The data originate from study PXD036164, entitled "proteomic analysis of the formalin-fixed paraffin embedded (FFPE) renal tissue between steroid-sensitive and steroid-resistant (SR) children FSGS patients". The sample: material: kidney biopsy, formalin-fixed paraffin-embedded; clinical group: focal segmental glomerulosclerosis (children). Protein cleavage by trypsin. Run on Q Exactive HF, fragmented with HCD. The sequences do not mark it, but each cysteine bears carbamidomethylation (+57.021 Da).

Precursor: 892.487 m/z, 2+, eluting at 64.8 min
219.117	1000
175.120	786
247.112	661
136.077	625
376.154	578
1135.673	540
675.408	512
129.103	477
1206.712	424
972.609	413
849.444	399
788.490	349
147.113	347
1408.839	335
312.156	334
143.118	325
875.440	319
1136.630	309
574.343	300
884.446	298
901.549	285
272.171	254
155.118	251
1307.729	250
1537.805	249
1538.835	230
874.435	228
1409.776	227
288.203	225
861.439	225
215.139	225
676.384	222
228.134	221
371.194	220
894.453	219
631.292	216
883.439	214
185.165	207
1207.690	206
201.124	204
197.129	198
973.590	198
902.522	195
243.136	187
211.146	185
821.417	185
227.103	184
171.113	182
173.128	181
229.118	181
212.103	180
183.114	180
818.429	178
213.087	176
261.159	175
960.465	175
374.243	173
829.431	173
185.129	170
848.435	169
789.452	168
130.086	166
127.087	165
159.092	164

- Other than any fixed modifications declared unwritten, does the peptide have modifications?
  Yes, this peptide has oxidation on M1.

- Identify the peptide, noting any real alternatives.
  1. M[+15.9949]VETTAYALLTSLNLK - confident

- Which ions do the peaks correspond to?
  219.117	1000 [a2]
175.120	786 [unknown]
247.112	661 [b2]
136.077	625 [imm(Y)]
376.154	578 [b3]
1135.673	540 [y10]
675.408	512 [y6]
129.103	477 [y1-H2O]
1206.712	424 [y11]
972.609	413 [y9]
849.444	399 [unknown]
788.490	349 [y7]
147.113	347 [y1]
1408.839	335 [unknown]
312.156	334 [b3-CH4SO]
143.118	325 [unknown]
875.440	319 [unknown]
1136.630	309 [unknown]
574.343	300 [unknown]
884.446	298 [unknown]
901.549	285 [unknown]
272.171	254 [unknown]
155.118	251 [unknown]
1307.729	250 [unknown]
1537.805	249 [unknown]
1538.835	230 [unknown]
874.435	228 [unknown]
1409.776	227 [unknown]
288.203	225 [unknown]
861.439	225 [unknown]
215.139	225 [unknown]
676.384	222 [unknown]
228.134	221 [unknown]
371.194	220 [unknown]
894.453	219 [unknown]
631.292	216 [unknown]
883.439	214 [unknown]
185.165	207 [unknown]
1207.690	206 [unknown]
201.124	204 [unknown]
197.129	198 [unknown]
973.590	198 [unknown]
902.522	195 [unknown]
243.136	187 [unknown]
211.146	185 [unknown]
821.417	185 [unknown]
227.103	184 [unknown]
171.113	182 [unknown]
173.128	181 [unknown]
229.118	181 [unknown]
212.103	180 [unknown]
183.114	180 [b2-CH4SO]
818.429	178 [unknown]
213.087	176 [unknown]
261.159	175 [unknown]
960.465	175 [unknown]
374.243	173 [y3]
829.431	173 [unknown]
185.129	170 [unknown]
848.435	169 [unknown]
789.452	168 [unknown]
130.086	166 [y1-NH3]
127.087	165 [unknown]
159.092	164 [unknown]

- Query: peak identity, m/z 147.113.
  You are looking at y1 at m/z 147.113, which corresponds to the last residue (K), charge 1+.

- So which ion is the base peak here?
  The peak at m/z 219.117 is a2: the first 2 residues (MV), charge 1+, minus CO.

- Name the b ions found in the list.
  b2 and b3.